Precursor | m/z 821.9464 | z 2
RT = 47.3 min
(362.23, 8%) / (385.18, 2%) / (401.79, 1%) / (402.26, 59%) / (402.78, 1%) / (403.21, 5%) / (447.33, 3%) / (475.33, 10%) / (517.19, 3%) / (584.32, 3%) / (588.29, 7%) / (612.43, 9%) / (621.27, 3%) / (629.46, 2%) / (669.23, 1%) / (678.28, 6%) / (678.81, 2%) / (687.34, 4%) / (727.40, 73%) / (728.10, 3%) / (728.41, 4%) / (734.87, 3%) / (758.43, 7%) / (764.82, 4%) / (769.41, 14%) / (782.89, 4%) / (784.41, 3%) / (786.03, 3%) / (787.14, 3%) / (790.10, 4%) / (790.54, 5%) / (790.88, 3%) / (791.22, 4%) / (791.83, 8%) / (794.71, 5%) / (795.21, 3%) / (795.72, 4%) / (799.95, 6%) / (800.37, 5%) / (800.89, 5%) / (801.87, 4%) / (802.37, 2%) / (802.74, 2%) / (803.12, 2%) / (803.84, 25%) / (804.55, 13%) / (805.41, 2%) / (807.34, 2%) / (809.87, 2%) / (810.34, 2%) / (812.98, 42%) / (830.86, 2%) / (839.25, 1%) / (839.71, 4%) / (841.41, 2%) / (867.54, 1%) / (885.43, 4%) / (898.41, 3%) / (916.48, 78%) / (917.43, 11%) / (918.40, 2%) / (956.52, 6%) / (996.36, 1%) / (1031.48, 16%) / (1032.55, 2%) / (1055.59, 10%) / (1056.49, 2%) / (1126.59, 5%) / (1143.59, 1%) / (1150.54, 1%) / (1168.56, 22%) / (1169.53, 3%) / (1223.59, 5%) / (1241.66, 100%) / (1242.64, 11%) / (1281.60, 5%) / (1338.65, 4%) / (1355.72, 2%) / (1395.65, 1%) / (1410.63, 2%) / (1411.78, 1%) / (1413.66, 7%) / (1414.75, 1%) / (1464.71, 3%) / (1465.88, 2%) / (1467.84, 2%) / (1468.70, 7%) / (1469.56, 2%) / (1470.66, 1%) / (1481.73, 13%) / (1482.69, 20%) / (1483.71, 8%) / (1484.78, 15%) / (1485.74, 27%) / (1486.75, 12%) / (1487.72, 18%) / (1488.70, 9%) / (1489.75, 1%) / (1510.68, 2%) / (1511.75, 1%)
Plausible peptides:
- [TMTpro]-GLHDGTAVADGGIR	99%
Mods: a TMTpro tag on the N-terminus
Calculated monoisotopic mass: 1641.8759 Da
Matched intensity: 61%
Bonds covered: 12 of 13
Source protein: Iron-sulfur cluster assembly protein SufD (KY5_1845c, A0A291Q5V2)
Location: 60-73
Species: Streptomyces formicae
Measured neutral mass: 1641.878 Da
Order not fixed by the main ion series: none
Fragment assignments: 362.23 -> b1; 385.18 -> y4-NH3; 402.26 -> y4; 447.33 -> a2; 475.33 -> b2; 517.19 -> y5; 584.32 -> a3; 588.29 -> y6; 612.43 -> b3; 687.34 -> y7; 727.40 -> b4; 758.43 -> y8; 784.41 -> b5; 812.98 -> precursor-H2O++; 885.43 -> b6; 898.41 -> y10-H2O; 916.48 -> y10; 917.43 -> y10 isotope; 956.52 -> b7; 1031.48 -> y11; 1032.55 -> y11 isotope; 1055.59 -> b8; 1056.49 -> b8 isotope; 1126.59 -> b9; 1168.56 -> y12; 1169.53 -> y12 isotope; 1223.59 -> b10-H2O; 1241.66 -> b10; 1242.64 -> b10 isotope; 1355.72 -> b12; 1468.70 -> b13; 1469.56 -> b13 isotope

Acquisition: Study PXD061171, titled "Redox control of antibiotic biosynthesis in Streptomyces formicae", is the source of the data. Taxon: Streptomyces formicae. Experimental condition: material: whole-cell biomass; medium: SFM agar; time: 5 days growth. The proteins were cleaved with trypsin. The spectra come from Orbitrap Eclipse, and fragmentation was by CID. Fragments were measured at unit resolution, so match them within 0.5 m/z.